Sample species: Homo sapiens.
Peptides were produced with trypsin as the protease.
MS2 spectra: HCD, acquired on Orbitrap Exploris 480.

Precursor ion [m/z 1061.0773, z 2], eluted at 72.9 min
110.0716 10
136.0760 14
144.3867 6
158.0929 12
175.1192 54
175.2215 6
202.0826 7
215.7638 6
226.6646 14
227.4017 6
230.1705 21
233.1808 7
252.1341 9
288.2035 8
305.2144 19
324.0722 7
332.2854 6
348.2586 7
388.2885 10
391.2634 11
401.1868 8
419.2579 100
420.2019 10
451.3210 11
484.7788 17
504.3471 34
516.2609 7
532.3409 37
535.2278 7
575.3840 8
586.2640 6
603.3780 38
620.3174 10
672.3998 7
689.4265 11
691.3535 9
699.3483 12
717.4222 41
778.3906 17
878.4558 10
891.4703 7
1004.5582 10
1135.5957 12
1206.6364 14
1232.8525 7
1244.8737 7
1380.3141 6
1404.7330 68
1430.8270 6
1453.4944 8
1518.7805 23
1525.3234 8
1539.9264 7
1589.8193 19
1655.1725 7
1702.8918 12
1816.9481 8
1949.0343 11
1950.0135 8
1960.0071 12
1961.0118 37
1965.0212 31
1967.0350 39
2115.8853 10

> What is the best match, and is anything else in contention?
{"(tmtpro)-NIANPTAMLLSASNMLR": "firm, 99%"}

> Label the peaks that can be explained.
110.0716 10 n/a
136.0760 14 n/a
144.3867 6 n/a
158.0929 12 y_1-NH3
175.1192 54 y_1
175.2215 6 n/a
202.0826 7 internal SN
215.7638 6 n/a
226.6646 14 n/a
227.4017 6 n/a
230.1705 21 n/a
233.1808 7 n/a
252.1341 9 n/a
288.2035 8 y_2
305.2144 19 whole tag
324.0722 7 n/a
332.2854 6 n/a
348.2586 7 n/a
388.2885 10 n/a
391.2634 11 a_1
401.1868 8 internal PTAM
419.2579 100 b_1
420.2019 10 n/a
451.3210 11 n/a
484.7788 17 n/a
504.3471 34 a_2
516.2609 7 y_4-NH3
532.3409 37 b_2
535.2278 7 n/a
575.3840 8 a_3
586.2640 6 n/a
603.3780 38 b_3
620.3174 10 y_5
672.3998 7 n/a
689.4265 11 a_4
691.3535 9 y_6
699.3483 12 n/a
717.4222 41 b_4
778.3906 17 y_7
878.4558 10 n/a
891.4703 7 y_8
1004.5582 10 y_9
1135.5957 12 y_10
1206.6364 14 y_11
1232.8525 7 n/a
1244.8737 7 n/a
1380.3141 6 n/a
1404.7330 68 y_13
1430.8270 6 n/a
1453.4944 8 n/a
1518.7805 23 y_14
1525.3234 8 n/a
1539.9264 7 n/a
1589.8193 19 y_15
1655.1725 7 n/a
1702.8918 12 n/a
1816.9481 8 b_15-NH3
1949.0343 11 n/a
1950.0135 8 n/a
1960.0071 12 n/a
1961.0118 37 n/a
1965.0212 31 n/a
1967.0350 39 n/a
2115.8853 10 n/a

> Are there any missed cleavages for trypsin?
No missed cleavages.